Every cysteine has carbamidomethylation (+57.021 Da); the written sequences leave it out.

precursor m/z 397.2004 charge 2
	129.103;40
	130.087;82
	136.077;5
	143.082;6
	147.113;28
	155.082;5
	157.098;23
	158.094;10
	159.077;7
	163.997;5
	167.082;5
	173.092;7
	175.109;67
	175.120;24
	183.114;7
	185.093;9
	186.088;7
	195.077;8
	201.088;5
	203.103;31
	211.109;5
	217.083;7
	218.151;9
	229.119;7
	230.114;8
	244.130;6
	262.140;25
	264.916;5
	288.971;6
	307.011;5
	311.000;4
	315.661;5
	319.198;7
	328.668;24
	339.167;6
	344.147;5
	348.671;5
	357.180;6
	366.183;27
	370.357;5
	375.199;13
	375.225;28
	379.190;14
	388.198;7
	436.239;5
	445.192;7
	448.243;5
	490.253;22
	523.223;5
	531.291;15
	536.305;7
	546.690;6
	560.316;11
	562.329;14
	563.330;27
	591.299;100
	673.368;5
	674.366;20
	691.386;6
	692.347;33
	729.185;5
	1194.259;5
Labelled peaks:
m/z 147.113: y_1 +K
m/z 262.140: y_2 +D
m/z 375.225: y_3 +L
m/z 490.253: y_4 +D
m/z 591.299: y_5 +T
m/z 692.347: y_6 +T
m/z 203.103: b_2 +TT
m/z 129.103: y_1-18
m/z 130.087: y_1-17
m/z 244.130: y_2-18
m/z 185.093: b_2-18
m/z 175.109: a_2
m/z 388.198: precursor-18^2
m/z 217.083: int(TD)
m/z 229.119: int(DL)
m/z 344.147: int(DLD)
m/z 445.192: int(TDLD)
Shortlist: {"TTTDLDK": "high"}
Modified residues: none | Molecular formula: C32H56N8O15 | Theoretical neutral mass: 792.3865 Da | Error: -0.3 ppm | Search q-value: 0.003 | Neutral mass: 792.386 Da

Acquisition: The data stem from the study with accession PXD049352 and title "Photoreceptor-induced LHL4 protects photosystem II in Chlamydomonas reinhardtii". Organism of origin: Chlamydomonas reinhardtii. Mildly lysed cells crosslinked with DMTMM, thylakoids purified and separated by BN-PAGE; LHL4 bands excised, re-crosslinked, in-gel digested; 180 min LC gradient, Orbitrap Exploris 480, stepped HCD, charge 3-8. Proteins were subjected to digestion with trypsin. Mass spectrometer: Orbitrap Exploris 480.